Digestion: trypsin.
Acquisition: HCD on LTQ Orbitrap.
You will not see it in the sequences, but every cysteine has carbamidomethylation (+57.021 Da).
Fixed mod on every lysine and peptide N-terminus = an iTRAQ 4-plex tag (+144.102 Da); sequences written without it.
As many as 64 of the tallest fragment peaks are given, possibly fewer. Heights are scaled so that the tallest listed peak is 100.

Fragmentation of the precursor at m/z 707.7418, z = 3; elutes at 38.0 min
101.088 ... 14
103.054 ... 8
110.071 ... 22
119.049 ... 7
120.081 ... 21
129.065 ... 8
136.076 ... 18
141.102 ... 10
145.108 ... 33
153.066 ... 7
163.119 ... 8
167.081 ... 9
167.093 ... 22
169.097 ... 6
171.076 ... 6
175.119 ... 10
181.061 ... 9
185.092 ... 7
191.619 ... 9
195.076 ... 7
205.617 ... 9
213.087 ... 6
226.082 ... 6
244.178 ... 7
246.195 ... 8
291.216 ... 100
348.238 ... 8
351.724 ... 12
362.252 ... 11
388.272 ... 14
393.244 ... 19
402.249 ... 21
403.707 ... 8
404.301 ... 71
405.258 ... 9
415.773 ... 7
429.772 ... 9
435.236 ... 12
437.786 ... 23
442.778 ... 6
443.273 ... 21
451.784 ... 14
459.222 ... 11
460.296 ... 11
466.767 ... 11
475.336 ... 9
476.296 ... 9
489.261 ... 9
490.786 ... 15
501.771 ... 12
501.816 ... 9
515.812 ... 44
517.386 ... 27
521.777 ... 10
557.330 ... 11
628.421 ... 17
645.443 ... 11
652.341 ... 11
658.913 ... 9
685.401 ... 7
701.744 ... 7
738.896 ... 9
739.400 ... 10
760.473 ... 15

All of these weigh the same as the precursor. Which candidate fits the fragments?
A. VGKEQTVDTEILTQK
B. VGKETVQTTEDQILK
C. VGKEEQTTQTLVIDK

Candidate B, VGKETVQTTEDQILK. Totals of matched b and y ions: 4 for A, 11 for B and 3 for C.

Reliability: 0.99
Fragment annotation:
| m/z | ion |
|---|---|
| 145.108 | whole tag |
| 244.178 | b1 |
| 291.216 | y1 |
| 351.724 | b4^2+ |
| 393.244 | b5-18^2+ |
| 402.249 | b5^2+ |
| 404.301 | y2 |
| 442.778 | b6-18^2+ |
| 443.273 | b6-17^2+ |
| 451.784 | b6^2+ |
| 515.812 | b7^2+ |
| 517.386 | y3 |
| 557.330 | b8-18^2+ |
| 628.421 | y4-17 |
| 645.443 | y4 |
| 701.744 | precursor-18^3+ |
| 738.896 | b11^2+ |
| 739.400 | b11^2+ M+1 |
| 760.473 | y5 |